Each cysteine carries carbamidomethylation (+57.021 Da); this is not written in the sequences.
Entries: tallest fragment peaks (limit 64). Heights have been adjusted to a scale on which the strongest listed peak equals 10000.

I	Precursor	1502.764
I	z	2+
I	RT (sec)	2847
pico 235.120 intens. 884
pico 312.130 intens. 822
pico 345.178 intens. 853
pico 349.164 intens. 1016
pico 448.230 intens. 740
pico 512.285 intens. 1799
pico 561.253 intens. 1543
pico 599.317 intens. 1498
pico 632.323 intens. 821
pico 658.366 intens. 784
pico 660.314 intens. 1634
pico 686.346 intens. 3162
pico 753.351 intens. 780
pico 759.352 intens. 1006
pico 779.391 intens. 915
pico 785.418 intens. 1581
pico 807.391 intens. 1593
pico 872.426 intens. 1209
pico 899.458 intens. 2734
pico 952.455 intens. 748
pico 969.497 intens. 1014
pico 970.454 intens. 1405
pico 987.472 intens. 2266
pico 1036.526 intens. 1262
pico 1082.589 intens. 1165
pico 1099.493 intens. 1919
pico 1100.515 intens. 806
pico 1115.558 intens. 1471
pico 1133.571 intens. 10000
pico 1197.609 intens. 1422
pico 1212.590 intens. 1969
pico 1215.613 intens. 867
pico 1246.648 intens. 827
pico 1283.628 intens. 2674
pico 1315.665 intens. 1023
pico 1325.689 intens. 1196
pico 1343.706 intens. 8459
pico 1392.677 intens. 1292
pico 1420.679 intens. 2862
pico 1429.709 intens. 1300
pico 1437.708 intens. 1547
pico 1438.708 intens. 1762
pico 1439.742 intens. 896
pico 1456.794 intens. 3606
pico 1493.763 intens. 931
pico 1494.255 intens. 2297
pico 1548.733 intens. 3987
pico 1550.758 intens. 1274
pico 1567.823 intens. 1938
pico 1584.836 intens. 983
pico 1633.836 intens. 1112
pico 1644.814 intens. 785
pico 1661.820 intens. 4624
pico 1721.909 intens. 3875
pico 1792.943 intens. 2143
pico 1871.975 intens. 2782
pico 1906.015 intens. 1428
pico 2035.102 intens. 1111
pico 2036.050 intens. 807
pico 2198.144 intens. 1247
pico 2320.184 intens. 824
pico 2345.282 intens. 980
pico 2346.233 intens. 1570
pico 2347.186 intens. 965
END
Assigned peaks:
* 512.29 = y4
* 599.32 = y5 +S
* 686.35 = y6 +S
* 785.42 = y7 +V
* 899.46 = y8 +N
* 1036.53 = y9 +H
* 1133.57 = y10 +P
* 1246.65 = y11 +L
* 1343.71 = y12 +P
* 1456.79 = y13 +L
* 1584.84 = y14 +Q
* 1721.91 = y15 +H
* 1792.94 = y16 +A
* 1906.02 = y17 +L
* 2035.10 = y18 +E
* 2198.14 = y19 +Y
* 345.18 = b3 +SKE
* 561.25 = b5 +SE
* 660.31 = b6 +V
* 807.39 = b7 +F
* 970.45 = b8 +Y
* 1099.49 = b9 +E
* 1212.59 = b10 +L
* 1283.63 = b11 +A
* 1420.68 = b12 +H
* 1548.73 = b13 +Q
* 1661.82 = b14 +L
* 1871.98 = b16 +PL
* 1315.67 = b23²⁺
* 1429.71 = b25²⁺ +LD
* 1115.56 = y10-H2O
* 1325.69 = y12-H2O
* 1567.82 = y14-NH3
* 952.46 = b8-H2O
* 1644.81 = b14-NH3
* 632.32 = a6
* 779.39 = a7
* 1392.68 = a12
* 1633.84 = a14
* 1493.76 = prec-H2O²⁺
* 1494.26 = prec-NH3²⁺
* 235.12 = internal-PH
* 312.13 = internal-SSH
* 349.16 = internal-PHN
* 448.23 = internal-PHNV
* 658.37 = internal-PLPHNV
What it could be:
1. SKESEVFYELAHQLPLPHNVSSHLDK - 98%
PTMs: none; Monoisotopic mass: 3003.5090 Da; Intensity explained: 82%; Bonds covered: 21 of 25; Protein match: Hypoxia-inducible factor 1-alpha (HIF1A, Q16665); Protein positions: 31-56

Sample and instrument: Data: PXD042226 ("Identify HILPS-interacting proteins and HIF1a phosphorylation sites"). Taxon: Homo sapiens. Conditions of this sample: material: in vitro kinase reaction (recombinant GST-HIF1a); treatment: kinase: PLK1 K82R (kinase-dead control). Proteins were digested with trypsin. Spectra were acquired by HCD fragmentation; the instrument was Q Exactive.